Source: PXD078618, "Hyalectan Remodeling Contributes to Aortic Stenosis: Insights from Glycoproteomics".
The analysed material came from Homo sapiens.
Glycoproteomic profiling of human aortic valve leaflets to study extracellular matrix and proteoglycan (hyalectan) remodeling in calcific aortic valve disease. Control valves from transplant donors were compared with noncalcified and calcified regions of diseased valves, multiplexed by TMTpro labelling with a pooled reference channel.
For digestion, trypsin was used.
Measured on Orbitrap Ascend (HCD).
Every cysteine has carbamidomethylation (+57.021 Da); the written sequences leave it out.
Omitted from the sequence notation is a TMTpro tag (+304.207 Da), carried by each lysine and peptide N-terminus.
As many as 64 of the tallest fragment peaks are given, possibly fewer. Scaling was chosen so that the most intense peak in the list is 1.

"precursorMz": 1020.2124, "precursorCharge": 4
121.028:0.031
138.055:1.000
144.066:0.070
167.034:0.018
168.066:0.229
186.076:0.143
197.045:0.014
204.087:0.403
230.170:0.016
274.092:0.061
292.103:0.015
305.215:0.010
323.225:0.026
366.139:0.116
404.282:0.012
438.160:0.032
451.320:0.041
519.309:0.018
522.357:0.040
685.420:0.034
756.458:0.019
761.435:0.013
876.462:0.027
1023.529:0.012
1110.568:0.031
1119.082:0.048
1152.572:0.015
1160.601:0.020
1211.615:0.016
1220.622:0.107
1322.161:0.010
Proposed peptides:
1. VDLEDFEN(HexNAc3Hex4NeuAc2)NTAYAK isolated at M+1, high, 90%
Mods: an N-glycan of composition HexNAc3Hex4NeuAc2 on N8
Formula: C157[13C]14H268N24[15N]4O84
Theoretical neutral mass: 4075.7911 Da
Bonds covered: 10 of 13
Species: Homo sapiens
Neutral mass: 4076.820 Da (M+1 peak)
Order not fixed by the main ion series: L3-E4, N8-T10
Annotation:
121.028:0.031 unassigned
138.055:1.000 ox HexNAc fragment
144.066:0.070 ox HexNAc fragment
167.034:0.018 unassigned
168.066:0.229 ox HexNAc-2H2O
186.076:0.143 ox HexNAc-H2O
197.045:0.014 unassigned
204.087:0.403 ox HexNAc
230.170:0.016 unassigned
274.092:0.061 ox NeuAc-H2O
292.103:0.015 ox NeuAc
305.215:0.010 cleaved tag
323.225:0.026 unassigned
366.139:0.116 ox HexHexNAc
404.282:0.012 b1
438.160:0.032 unassigned
451.320:0.041 y1
519.309:0.018 b2
522.357:0.040 y2
685.420:0.034 y3
756.458:0.019 y4
761.435:0.013 b4
876.462:0.027 b5
1023.529:0.012 b6
1110.568:0.031 unassigned
1119.082:0.048 Y0 2+
1152.572:0.015 b7
1160.601:0.020 unassigned
1211.615:0.016 unassigned
1220.622:0.107 Y1 2+
1322.161:0.010 Y2 2+